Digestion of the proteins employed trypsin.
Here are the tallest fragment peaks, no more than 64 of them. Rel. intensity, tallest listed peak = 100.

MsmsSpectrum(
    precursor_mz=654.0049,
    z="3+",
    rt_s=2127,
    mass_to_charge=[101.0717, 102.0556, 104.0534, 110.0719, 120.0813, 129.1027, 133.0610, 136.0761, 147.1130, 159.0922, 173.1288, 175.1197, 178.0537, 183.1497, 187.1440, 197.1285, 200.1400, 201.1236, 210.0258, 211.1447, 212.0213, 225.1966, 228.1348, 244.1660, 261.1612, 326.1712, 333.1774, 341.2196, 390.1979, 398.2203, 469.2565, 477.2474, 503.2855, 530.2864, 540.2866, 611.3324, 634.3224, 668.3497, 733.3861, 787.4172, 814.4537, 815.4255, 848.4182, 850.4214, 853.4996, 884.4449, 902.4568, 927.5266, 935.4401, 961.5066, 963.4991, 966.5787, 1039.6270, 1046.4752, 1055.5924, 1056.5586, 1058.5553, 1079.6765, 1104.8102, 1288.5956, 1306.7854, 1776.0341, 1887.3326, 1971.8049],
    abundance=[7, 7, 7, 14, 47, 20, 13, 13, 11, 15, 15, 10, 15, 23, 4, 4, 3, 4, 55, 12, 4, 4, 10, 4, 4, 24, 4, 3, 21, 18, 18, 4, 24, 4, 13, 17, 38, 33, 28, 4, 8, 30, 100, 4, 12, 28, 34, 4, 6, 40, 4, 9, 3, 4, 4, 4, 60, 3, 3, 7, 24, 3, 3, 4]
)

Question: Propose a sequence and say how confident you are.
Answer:
* FIHAAAGFSPLDVMLGGQ(deam)K - 98%

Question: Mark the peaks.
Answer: 104.0534 immonium M, 110.0719 immonium H, 120.0813 immonium F, 129.1027 y1-H2O, 147.1130 y1, 183.1497 int. PL-CO, 211.1447 int. PL, 228.1348 int. LGG, 261.1612 b2, 326.1712 int. PLD, 333.1774 y3, 390.1979 y4, 398.2203 b3, 469.2565 b4, 503.2855 y5, 540.2866 b5, 611.3324 b6, 634.3224 y6, 668.3497 b7, 733.3861 y7, 815.4255 b8, 848.4182 y8, 850.4214 y17++, 884.4449 b9-H2O, 902.4568 b9, 961.5066 y9, 1058.5553 y10

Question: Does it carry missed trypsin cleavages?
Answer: No missed cleavages.

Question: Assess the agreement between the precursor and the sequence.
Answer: Calc. m/z 654.0047, error +0.2 ppm.

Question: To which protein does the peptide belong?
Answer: Cell wall anchor domain containing protein (ACA1_090200, L8GUW8), residues 142 to 160.